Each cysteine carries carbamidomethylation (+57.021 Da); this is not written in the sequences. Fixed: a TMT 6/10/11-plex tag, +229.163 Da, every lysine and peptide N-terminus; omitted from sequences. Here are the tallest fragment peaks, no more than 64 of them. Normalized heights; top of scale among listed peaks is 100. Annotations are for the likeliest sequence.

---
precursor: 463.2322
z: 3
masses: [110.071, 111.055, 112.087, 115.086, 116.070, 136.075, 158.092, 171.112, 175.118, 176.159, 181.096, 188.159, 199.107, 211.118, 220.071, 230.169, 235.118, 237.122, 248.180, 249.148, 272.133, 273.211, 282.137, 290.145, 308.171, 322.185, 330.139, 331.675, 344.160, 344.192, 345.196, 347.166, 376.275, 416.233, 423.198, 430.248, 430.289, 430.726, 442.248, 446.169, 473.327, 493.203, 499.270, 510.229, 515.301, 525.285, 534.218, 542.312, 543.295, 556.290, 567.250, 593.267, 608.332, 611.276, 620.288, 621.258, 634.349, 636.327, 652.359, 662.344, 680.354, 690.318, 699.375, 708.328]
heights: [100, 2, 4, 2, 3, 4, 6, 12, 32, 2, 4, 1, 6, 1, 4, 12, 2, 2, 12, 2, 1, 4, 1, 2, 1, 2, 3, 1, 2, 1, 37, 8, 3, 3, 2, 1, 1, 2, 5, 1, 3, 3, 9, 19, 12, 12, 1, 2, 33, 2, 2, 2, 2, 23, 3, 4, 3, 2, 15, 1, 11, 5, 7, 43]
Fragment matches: 175.12 y1 +R, 290.15 y2 +N[+0.9840], 347.17 y3 +G, 510.23 y4 +Y, 611.28 y5 +T, 708.33 y6 +P, 423.20 y7²⁺ +H, 345.20 b1 +D, 442.25 b2 +P, 543.30 b3 +T, 680.35 b4 +H, 158.09 y1-NH3, 272.13 y2-H2O, 330.14 y3-NH3, 493.20 y4-NH3, 593.27 y5-H2O, 690.32 y6-H2O, 525.29 b3-H2O, 662.34 b4-H2O, 331.68 b4-H2O²⁺, 430.73 b6-H2O²⁺, 515.30 a3, 652.36 a4, 171.11 internal PT-CO, 181.10 internal PT-H2O, 199.11 internal PT, 235.12 internal HP, 534.22 internal PTYGN[+0.9840], 110.07 imm H, 112.09 imm R-NH3, 136.08 imm Y, 230.17 intact tag
Best hit: DPTHPTYGN[+0.9840]R (very strong)
Chemical formula: C57[13C]4H91N16[15N]O20 | Cleavages seen: 9 of 9 | Protein match: Uncharacterized protein (NEMVEDRAFT_v1g241995, A7S0I9) | Position in protein: 72-81 | Taxon: Nematostella vectensis | Observed mass: 1386.675 Da

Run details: Source species: Nematostella vectensis. Sample details: material: decellularized mesoglea (extracellular matrix). The protease used was trypsin. Spectrometer: Q Exactive.